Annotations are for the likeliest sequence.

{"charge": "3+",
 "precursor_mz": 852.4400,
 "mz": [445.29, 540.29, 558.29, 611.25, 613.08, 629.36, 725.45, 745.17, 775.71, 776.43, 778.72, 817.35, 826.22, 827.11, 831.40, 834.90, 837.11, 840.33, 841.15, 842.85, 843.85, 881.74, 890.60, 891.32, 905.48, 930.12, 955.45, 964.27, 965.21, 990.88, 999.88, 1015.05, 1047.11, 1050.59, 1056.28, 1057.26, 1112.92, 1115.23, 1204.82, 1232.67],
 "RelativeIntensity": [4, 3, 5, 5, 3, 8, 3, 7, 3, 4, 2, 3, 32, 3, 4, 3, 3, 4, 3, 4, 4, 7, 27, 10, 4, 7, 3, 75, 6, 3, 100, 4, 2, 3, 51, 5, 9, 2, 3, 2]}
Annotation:
  725.45 y7
  613.08 y11²⁺
  826.22 y15²⁺
  890.60 y16²⁺ +E
  964.27 y17²⁺ +F
  999.88 y18²⁺ +A
  1056.28 y19²⁺ +L
  1112.92 y20²⁺ +L
  445.29 b4
  558.29 b5 +L
  629.36 b6 +A
  776.43 b7 +F
  905.48 b8 +E
  1050.59 y10-H2O
  540.29 b5-H2O
Candidates, best first:
* N[Deamidated]SELLAFEPESIRLDDGGLHTLK, fairly high
PTMs: deamidation on N1; Precursor error: +2.6 ppm; Intensity explained: 76%; Backbone bonds with an ion: 8 of 22; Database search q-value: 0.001; Residues whose order the peaks leave open: N1-E3, P9-I12, R13-D16, G17-K23

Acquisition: Organisms in this study: Bathymodiolus thermophilus and Bathymodiolus azoricus. Experimental condition: material: gill tissue. Peptides were produced with trypsin as the protease. Low-resolution MS/MS; allow 0.5 m/z on fragment masses.